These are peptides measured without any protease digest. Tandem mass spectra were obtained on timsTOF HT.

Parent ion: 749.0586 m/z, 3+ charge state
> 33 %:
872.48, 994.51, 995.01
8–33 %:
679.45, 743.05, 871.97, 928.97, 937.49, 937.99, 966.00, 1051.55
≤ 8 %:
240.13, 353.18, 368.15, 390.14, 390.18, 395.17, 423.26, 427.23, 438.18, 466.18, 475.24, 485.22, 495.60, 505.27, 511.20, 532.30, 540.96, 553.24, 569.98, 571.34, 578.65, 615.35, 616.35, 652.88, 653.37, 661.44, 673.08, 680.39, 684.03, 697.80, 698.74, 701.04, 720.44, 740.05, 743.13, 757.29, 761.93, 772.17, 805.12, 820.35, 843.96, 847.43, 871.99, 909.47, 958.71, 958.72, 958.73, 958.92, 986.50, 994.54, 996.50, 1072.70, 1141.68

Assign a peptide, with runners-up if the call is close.
GSLGGMGYFAYWYLKKKYI
Probability: 0.99

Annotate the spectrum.
240.13 = b3-H2O+ | 423.26 = y3+ | 485.22 = b6-H2O+ | 571.34 = y8++ | 652.88 = y9++ | 679.45 = y5+ | 701.04 = y17+++ | 743.05 = p-H2O+++ | 761.93 = y11++ | 871.97 = y13++ | 928.97 = y14-NH3++ | 937.49 = y14++ | 937.99 = y14++ iso1 | 966.00 = y15++ | 994.51 = y16++ | 995.01 = y16++ iso1 | 1141.68 = y8+